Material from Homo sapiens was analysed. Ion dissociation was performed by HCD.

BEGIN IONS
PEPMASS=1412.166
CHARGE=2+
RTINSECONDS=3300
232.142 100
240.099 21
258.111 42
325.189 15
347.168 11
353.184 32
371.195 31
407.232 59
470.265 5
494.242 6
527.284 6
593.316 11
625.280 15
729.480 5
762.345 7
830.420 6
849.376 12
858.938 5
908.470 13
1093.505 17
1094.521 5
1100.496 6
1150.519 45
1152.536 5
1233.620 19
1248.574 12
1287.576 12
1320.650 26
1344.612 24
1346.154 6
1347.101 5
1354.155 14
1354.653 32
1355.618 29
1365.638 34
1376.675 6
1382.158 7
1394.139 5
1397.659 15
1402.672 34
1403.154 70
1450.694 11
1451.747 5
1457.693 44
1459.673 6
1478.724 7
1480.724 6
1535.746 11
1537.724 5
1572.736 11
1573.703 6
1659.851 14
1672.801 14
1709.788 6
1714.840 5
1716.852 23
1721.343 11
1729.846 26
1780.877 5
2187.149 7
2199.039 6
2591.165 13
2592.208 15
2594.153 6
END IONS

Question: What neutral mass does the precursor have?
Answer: Neutral mass: 2822.317 Da; formula: (m/z − 1.00728) × 2.

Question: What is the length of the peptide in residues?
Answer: Length: 25 residues.

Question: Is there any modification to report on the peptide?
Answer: Yes, namely carbamidomethylation on C3 and carbamidomethylation on C10.

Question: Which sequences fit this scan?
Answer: VLC[+57.0215]VQIAGLC[+57.0215]HDLGHGPFSHMFDGR (confidence 99%)

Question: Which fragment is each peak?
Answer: y2 (232.142), prec-18^2 (1403.154), y10 (1150.519), y13 (1457.693), y24-17^2+i (1354.653), y12 (1344.612), b11-18 (1233.620), y9 (1093.505), y5 (625.280), b23 (2592.208), y24-17^2 (1354.155), y11 (1287.576), y7 (849.376), y14 (1572.736), y3 (347.168), y6 (762.345), y23-17 (2594.153), b20 (2199.039), y15 (1709.788), y4 (494.242)